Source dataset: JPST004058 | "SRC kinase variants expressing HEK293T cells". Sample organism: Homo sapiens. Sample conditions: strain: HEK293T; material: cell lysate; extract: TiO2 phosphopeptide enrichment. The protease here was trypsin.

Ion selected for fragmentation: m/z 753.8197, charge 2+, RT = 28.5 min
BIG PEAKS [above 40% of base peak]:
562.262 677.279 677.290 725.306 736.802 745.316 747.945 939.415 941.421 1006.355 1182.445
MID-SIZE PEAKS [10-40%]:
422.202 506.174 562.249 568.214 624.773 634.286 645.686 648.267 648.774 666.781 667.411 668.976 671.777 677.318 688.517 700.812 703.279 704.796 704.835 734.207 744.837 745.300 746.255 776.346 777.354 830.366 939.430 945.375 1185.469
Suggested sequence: GPGLY(+79.97)YVDSEGNR (confidence 99%)
Precursor mass error: +4.0 ppm
Explained intensity: 37%
Backbone bonds with an ion: 7 of 12
Protein match: Proteasome subunit beta type-5 (PSMB5, P28074)
Species: Homo sapiens
Precursor neutral mass: 1505.625 Da
Fragment ions: y5 at 562.262; b5 at 568.214; y10++ at 648.267; y10++ M+1 at 648.774; y6 at 677.290; parent-H3PO4++ at 704.835; y12++ at 725.306; parent-NH3++ at 745.300; y7 at 776.346; y8 at 939.415; b8 at 945.375; y9 at 1182.445